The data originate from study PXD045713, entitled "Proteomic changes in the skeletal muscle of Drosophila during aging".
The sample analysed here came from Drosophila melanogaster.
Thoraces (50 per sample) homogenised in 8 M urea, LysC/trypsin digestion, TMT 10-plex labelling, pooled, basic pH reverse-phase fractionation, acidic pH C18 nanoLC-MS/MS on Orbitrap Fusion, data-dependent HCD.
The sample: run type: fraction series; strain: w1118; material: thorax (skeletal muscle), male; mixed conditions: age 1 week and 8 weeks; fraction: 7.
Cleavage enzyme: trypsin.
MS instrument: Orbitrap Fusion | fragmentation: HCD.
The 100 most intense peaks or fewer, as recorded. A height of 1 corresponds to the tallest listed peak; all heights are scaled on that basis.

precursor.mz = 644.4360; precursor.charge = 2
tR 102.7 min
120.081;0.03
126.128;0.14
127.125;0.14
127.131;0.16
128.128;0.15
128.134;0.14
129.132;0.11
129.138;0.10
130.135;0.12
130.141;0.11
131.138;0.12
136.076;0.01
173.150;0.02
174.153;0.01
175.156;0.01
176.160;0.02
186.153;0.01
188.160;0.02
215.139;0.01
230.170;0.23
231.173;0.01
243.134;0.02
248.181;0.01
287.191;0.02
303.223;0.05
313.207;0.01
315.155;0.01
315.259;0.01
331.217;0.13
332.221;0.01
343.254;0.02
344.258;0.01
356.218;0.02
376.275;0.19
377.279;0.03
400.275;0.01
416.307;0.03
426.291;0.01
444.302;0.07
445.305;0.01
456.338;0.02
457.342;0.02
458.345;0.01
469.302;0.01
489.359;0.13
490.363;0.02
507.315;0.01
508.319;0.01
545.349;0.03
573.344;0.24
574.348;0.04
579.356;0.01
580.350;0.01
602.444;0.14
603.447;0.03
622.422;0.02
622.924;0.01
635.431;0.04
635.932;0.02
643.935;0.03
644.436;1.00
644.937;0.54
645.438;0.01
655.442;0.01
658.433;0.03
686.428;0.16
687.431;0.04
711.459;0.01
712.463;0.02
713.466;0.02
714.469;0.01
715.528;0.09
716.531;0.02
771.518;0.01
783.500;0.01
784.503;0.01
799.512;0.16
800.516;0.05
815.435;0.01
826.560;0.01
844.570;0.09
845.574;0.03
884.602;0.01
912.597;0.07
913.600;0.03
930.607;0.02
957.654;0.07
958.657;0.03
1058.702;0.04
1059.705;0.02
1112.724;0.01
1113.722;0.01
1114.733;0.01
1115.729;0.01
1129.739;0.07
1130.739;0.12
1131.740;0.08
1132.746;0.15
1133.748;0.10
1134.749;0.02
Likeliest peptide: [TMT6plex]-TLELLLK[TMT6plex]
Confidence in the match: 35%
Could also be: [TMT6plex]-TIELILK[TMT6plex], probability 30%; [TMT6plex]-TIEILLK[TMT6plex], probability 30%
Peak labels, taking the likeliest candidate: 126.128 (reporter ion), 127.125 (reporter ion), 127.131 (reporter ion), 128.128 (reporter ion), 128.134 (reporter ion), 129.132 (reporter ion), 129.138 (reporter ion), 130.135 (reporter ion), 130.141 (reporter ion), 131.138 (reporter ion), 215.139 (internal-LE-CO), 230.170 (intact tag), 231.173 (intact tag isotope), 243.134 (internal-LE), 303.223 (a1), 331.217 (b1), 332.221 (b1 isotope), 356.218 (internal-LEL), 376.275 (y1), 377.279 (y1 isotope), 416.307 (a2), 426.291 (b2-H2O), 444.302 (b2), 445.305 (b2 isotope), 469.302 (internal-LELL), 489.359 (y2), 490.363 (y2 isotope), 545.349 (a3), 573.344 (b3), 574.348 (b3 isotope), 602.444 (y3), 603.447 (y3 isotope), 635.431 (prec-H2O^2), 635.932 (prec-H2O^2 isotope), 644.436 (prec^2), 644.937 (prec^2 isotope), 645.438 (prec^2 2nd isotope), 658.433 (a4), 686.428 (b4), 687.431 (b4 isotope), 715.528 (y4), 716.531 (y4 isotope), 771.518 (a5), 799.512 (b5), 800.516 (b5 isotope), 826.560 (y5-H2O), 844.570 (y5), 845.574 (y5 isotope), 884.602 (a6), 912.597 (b6), 913.600 (b6 isotope), 957.654 (y6), 958.657 (y6 isotope)